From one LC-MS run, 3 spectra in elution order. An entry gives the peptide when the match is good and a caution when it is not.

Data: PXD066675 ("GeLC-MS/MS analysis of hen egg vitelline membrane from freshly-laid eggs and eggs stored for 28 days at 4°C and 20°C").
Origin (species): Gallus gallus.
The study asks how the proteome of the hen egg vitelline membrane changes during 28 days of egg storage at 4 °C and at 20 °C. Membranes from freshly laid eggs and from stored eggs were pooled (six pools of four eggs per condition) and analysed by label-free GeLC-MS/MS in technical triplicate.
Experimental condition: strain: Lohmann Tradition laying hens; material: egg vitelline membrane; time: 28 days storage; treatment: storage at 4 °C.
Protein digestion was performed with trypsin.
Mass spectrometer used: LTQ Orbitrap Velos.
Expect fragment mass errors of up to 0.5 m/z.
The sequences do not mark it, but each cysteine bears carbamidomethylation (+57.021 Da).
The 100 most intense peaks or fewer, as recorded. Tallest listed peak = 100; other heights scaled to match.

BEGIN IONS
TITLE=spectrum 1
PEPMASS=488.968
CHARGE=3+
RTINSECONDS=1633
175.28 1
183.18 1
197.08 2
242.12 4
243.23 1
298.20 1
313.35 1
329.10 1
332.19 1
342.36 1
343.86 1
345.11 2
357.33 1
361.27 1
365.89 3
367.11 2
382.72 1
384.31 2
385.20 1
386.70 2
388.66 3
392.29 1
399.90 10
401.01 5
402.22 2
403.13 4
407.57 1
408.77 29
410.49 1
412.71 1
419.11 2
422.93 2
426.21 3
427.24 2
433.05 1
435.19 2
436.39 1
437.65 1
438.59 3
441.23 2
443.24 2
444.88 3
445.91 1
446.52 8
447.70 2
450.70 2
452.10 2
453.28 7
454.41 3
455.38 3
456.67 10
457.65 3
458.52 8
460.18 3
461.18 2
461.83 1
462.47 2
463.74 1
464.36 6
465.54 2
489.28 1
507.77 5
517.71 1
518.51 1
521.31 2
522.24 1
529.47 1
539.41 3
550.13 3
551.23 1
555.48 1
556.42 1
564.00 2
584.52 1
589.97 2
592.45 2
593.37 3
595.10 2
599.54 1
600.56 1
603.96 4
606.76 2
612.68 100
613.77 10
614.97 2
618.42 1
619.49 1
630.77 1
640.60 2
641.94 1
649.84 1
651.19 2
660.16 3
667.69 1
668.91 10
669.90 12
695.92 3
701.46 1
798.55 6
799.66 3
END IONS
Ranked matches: {"KLPLSKPPLGTASR": "very strong"}
Matched intensity: 43%
Taxon: Gallus gallus
Observed mass: 1463.882 Da
Peaks accounted for: y8 = 798.55 | y8^2+ = 399.90 | y12^2+ = 612.68 | y12^3+ = 408.77 | y13^2+ = 668.91 | b2 = 242.12 | b5 = 539.41 | y8 isotope = 799.66

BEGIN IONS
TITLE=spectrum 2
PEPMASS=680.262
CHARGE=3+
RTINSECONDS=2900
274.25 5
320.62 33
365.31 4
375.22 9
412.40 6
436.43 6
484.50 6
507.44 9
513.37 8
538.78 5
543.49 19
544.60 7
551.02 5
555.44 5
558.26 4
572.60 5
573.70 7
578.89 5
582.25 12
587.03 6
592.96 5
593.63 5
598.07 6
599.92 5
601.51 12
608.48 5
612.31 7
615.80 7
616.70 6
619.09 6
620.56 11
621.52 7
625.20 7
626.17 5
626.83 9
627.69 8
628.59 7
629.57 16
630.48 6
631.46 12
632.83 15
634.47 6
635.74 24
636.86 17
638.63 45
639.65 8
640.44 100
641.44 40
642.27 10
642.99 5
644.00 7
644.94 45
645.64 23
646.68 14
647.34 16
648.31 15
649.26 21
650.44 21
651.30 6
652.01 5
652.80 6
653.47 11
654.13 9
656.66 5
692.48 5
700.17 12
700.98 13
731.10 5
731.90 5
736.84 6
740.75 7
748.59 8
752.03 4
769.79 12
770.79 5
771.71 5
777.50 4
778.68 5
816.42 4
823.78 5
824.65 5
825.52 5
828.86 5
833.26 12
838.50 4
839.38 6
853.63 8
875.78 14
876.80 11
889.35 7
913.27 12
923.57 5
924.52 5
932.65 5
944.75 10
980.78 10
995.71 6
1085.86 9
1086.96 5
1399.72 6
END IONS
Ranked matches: no confident match
Observed mass: 2037.764 Da

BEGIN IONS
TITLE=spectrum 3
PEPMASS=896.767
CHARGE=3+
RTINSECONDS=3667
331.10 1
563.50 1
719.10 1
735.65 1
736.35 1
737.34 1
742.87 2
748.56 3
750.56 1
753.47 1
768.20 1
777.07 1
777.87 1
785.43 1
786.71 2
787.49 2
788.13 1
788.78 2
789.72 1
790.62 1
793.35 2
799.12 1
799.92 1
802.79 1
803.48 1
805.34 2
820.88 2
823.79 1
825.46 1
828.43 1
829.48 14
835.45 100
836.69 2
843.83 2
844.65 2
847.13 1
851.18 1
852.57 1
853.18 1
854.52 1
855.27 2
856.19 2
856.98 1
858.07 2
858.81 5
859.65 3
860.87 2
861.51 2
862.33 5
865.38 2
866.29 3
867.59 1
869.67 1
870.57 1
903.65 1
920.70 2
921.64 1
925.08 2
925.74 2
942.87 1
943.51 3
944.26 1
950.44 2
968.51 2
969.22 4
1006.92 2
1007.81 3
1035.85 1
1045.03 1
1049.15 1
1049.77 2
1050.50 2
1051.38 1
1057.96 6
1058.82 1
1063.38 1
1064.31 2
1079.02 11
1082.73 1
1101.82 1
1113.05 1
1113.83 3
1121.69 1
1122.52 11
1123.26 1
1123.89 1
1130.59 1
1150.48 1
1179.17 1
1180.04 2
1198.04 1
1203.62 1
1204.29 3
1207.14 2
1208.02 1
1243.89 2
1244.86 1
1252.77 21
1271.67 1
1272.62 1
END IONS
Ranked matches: {"NAPYSGYSGAFHCLKDGKGDVAFVK": "very strong"}
Matched intensity: 53%
Observed mass: 2687.279 Da
Peaks accounted for: y9 = 920.70 | y19^2+ = 1050.50 | y20^2+ = 1079.02 | y21^2+ = 1122.52 | y21^3+ = 748.56 | y23^3+ = 835.45 | b12 = 1252.77 | y23-H2O^3+ = 829.48 | y9 isotope = 921.64